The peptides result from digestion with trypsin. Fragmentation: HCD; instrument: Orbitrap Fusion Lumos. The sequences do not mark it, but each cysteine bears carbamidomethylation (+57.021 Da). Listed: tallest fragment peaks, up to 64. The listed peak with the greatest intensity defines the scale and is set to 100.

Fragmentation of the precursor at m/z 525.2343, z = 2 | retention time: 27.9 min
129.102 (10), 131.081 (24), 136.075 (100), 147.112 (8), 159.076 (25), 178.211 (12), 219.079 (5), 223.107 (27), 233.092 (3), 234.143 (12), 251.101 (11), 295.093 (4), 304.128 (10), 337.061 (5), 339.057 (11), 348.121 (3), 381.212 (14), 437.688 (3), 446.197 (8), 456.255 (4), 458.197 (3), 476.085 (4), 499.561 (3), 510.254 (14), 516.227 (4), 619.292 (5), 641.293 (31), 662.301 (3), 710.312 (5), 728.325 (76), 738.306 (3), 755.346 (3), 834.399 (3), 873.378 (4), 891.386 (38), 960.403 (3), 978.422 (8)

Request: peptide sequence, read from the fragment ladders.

The 2+ precursor at m/z 525.2343 corresponds to a neutral mass of 1048.454 Da.

Start at 19.018 (water plus a proton) and follow the y series from the C-terminus:
y1 147.112: +128.094 = K
y2 234.143: +87.031 = S
y3 381.212: +147.069 = F
y4 510.254: +129.042 = E
y5 641.293: +131.039 = M
y6 728.325: +87.032 = S
y7 891.386: +163.061 = Y
y8 978.422: +87.036 = S
The gap from the last y ion to the whole peptide (MH+) is 71.04, which corresponds to A

Peptide match ASYSMEFSK; calc. mass 1048.454 Da.

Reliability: 99%
Identified fragments: 136.075 is imm. Y, 728.325 is y6, 891.386 is y7, 641.293 is y5, 223.107 is int. SY-28, 159.076 is b2, 131.081 is a2, 381.212 is y3, 510.254 is y4, 234.143 is y2, 251.101 is int. SY, 129.102 is y1-18, 304.128 is b3-18, 147.112 is y1, 978.422 is y8, 446.197 is y7(2+), 710.312 is y6-18, 219.079 is int. SM, 516.227 is parent-18(2+), 873.378 is y7-18, 348.121 is int. SME, 233.092 is int. SY-18, 437.688 is y7-17(2+), 960.403 is y8-18